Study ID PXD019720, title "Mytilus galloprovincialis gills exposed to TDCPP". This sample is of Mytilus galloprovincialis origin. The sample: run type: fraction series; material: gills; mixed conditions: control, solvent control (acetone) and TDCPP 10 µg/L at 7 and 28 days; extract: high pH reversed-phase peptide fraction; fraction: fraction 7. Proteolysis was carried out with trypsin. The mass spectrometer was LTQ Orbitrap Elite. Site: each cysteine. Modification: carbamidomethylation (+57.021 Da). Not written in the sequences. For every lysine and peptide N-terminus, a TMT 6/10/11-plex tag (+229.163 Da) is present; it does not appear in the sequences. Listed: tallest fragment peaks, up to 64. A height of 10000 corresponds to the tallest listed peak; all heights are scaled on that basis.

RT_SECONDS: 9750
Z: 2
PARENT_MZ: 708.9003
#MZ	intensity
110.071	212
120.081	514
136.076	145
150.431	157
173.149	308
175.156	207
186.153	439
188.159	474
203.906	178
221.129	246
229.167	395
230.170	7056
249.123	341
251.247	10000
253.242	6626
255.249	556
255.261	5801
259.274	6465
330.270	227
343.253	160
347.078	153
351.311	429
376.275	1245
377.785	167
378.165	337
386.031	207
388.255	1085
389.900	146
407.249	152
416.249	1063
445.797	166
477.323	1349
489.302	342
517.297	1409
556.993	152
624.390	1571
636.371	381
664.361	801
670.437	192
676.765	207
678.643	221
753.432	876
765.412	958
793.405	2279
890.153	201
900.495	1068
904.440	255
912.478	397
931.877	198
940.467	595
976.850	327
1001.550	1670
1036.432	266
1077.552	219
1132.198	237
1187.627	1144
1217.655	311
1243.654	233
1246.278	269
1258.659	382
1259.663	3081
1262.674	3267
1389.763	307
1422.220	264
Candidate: WTFEFTK
Confidence in the match: 99%
Formula: C64[13C]8H103N11[15N]2O16
Calculated mass: 1415.7855 Da
Bonds covered: 6 of 6
Neutral mass: 1415.786 Da
What each peak is: 376.275: y_1 | 477.323: y_2 | 624.390: y_3 | 753.432: y_4 | 900.495: y_5 | 1001.550: y_6 | 416.249: b_1 | 517.297: b_2 | 664.361: b_3 | 793.405: b_4 | 940.467: b_5 | 388.255: a_1 | 489.302: a_2 | 636.371: a_3 | 765.412: a_4 | 912.478: a_5 | 378.165: int. TFE | 120.081: F immonium | 230.170: intact tag